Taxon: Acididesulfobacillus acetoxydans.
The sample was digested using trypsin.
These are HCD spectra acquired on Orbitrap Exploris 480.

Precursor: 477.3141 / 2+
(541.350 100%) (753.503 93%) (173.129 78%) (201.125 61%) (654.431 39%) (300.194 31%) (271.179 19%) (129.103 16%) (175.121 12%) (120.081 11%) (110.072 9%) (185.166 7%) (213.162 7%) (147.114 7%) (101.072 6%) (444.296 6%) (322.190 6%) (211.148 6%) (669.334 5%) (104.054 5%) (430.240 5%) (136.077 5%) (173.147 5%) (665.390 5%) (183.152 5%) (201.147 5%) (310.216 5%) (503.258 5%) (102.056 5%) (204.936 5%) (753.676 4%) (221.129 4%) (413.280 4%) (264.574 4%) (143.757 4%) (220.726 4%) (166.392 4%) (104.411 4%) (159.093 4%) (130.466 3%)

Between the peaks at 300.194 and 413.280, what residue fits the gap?
Observed difference: 113.086. Matching residue: leucine or isoleucine (L/I). Residue mass: 113.084.

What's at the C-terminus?
R, arginine.

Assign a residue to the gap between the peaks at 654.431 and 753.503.
gap=99.072; residue=valine (V); residue mass=99.068

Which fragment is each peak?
[(173.129, "a2"), (175.121, "y1"), (183.152, "internal LP-CO"), (185.166, "internal VL-CO"), (201.125, "b2"), (211.148, "internal LP"), (213.162, "internal VL"), (271.179, "y5^2"), (300.194, "b3"), (310.216, "internal VLP"), (413.280, "b4"), (444.296, "y4"), (541.350, "y5"), (654.431, "y6"), (753.503, "y7")]

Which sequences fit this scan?
TVVLPLVGR
Posterior probability: 99%
Next best: none found

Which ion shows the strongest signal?
m/z 541.350 = y5; the last 5 residues (PLVGR), charge 1+.